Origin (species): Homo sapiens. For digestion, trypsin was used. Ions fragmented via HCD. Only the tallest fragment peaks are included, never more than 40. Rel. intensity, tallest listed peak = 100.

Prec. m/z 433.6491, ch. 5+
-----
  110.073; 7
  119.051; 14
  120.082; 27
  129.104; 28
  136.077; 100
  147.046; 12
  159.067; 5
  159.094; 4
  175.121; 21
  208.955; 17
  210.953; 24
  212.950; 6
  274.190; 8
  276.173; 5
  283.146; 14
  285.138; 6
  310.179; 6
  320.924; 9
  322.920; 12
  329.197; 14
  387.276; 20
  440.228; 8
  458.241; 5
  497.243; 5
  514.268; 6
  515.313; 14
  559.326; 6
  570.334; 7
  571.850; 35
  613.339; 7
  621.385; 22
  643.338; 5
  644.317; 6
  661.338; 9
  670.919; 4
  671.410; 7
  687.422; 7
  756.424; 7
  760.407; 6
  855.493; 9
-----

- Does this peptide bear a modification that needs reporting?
  No modification to report.

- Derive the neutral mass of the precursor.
  The calculation (m/z − 1.00728) × 5 returns 2163.209 Da.

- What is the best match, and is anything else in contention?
  YFKQQEVVLWRKGDIVR
Assignment confidence: near certain
Alternative assignments: none found

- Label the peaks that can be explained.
  120.082 = Imm-F, 136.077 = Imm-Y, 159.094 = Imm-W, 175.121 = y1, 274.190 = y2, 276.173 = internal-FK, 283.146 = a2, 387.276 = y3, 514.268 = internal-KQQE, 559.326 = y5, 571.850 = y9(2+), 621.385 = y10(2+), 670.919 = y11(2+), 687.422 = y6